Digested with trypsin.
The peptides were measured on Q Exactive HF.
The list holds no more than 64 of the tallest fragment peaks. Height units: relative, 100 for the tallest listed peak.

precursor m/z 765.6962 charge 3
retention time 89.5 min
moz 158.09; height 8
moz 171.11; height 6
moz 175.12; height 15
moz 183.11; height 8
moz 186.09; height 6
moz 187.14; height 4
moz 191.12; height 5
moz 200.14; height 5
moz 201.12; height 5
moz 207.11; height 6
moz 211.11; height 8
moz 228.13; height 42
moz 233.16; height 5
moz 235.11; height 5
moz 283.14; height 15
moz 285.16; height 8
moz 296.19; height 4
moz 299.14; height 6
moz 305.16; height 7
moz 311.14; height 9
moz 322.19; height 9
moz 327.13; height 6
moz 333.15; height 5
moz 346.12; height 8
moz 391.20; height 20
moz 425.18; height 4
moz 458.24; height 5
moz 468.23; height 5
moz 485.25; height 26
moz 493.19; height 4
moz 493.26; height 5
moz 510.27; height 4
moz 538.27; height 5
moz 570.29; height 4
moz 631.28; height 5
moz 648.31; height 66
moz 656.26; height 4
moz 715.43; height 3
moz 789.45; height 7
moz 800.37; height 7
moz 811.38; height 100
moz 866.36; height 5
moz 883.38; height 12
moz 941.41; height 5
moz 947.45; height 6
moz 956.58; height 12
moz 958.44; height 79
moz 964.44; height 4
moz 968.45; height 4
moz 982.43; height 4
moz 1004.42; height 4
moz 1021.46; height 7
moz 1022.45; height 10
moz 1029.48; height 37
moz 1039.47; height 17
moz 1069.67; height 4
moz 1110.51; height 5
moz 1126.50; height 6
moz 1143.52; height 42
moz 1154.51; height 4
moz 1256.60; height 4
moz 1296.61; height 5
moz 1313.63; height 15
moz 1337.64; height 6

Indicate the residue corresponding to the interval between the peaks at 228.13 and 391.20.
The spacing of 163.07 matches tyrosine (Y), whose residue mass is 163.06.

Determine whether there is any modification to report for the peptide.
None.

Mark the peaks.
y1 175.12, y2 322.19, y3 485.25, y4 648.31, y5 811.38, y6 958.44, y7 1029.48, y8 1143.52, y9 1256.60, y10 1313.63, b2 228.13, b3 391.20, b4 538.27, b7 883.38, b9 1039.47, b12 1337.64, y1-NH3 158.09, y2-NH3 305.16, y3-NH3 468.23, y4-NH3 631.28, y6-NH3 941.41, y8-NH3 1126.50, y10-NH3 1296.61, b2-NH3 211.11, b7-NH3 866.36, b8-H2O 964.44, b9-H2O 1021.46, b9-NH3 1022.45, a2 200.14, a4 510.27, GL internal 171.11, NA internal 186.09, YF-CO internal 283.14, GLN internal 285.16, YY-CO internal 299.14, YF internal 311.14, YY internal 327.13, NAF internal 333.15, TED internal 346.12, NYF internal 425.18, FTED internal 493.19

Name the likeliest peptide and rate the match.
* LNYFTEDVGLNAFYYYFR, 99%

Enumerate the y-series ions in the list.
y1, y2, y3, y4, y5, y6, y7, y8, y9 and y10.

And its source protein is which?
Uncharacterized protein (100118531, A0A7M6UVR8), residues 231 to 248 (not unique: other genes encoding it, 1).